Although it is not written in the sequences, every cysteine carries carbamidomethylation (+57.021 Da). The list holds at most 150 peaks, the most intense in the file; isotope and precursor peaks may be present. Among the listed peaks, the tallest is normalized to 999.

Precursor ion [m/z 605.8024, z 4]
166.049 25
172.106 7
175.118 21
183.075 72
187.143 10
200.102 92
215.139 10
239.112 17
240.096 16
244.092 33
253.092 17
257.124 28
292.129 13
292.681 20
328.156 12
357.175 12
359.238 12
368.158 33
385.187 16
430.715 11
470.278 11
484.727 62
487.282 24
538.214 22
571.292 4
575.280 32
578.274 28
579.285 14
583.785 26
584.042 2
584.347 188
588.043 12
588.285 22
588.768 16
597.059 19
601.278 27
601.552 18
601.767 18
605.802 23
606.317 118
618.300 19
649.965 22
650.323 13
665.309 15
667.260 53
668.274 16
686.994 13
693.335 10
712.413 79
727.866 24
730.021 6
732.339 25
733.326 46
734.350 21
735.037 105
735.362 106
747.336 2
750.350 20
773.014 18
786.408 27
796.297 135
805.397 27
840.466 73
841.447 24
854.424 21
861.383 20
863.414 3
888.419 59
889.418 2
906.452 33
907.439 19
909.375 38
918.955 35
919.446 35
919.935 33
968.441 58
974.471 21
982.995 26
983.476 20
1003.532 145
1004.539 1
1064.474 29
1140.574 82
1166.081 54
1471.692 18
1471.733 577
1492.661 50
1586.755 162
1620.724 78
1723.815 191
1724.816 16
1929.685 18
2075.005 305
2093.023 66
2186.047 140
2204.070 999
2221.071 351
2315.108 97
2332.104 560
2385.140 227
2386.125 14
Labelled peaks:
ion	m/z
y18-17	2204.070
y12	1471.733
y19-17	2332.104
y18	2221.071
y17-18	2075.005
y14	1723.815
y5	584.347
y13	1586.755
y8	1003.532
b2	200.102
y9	1140.574
y6	712.413
y7	840.466
b2-17	183.075
y17	2093.023
y19-18^2	1166.081
y15^2	918.955
y14^3	575.280
QQ internal	257.124
y16^2	982.995
y12-17^2	727.866
precursor^4	605.802
y1	175.118
y16-17^2	974.471
y5^2	292.681
precursor-17^4	601.552
HD internal	253.092
y14 iso1	1724.816
YQ internal	292.129
y3	359.238
b3	328.156
y19^4	588.043
y4-17	470.278
a2	172.106
y8 iso1	1004.539
Hits: {"AQQQQLHDPYAHYQQPQALR": 0.99}
Error: +1.0 ppm; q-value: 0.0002; From protein: LIM and SH3 domain protein Lasp (Lasp, Q8I7C3); Precursor neutral mass: 2419.180 Da

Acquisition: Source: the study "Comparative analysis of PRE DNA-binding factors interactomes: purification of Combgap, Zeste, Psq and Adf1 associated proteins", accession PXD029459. Taxonomy: Drosophila melanogaster. Sample details: strain: S2 cells; material: nuclear extract; extract: immunoprecipitation eluate. Enzymatic digestion was performed using trypsin. The instrument was Orbitrap Fusion Lumos.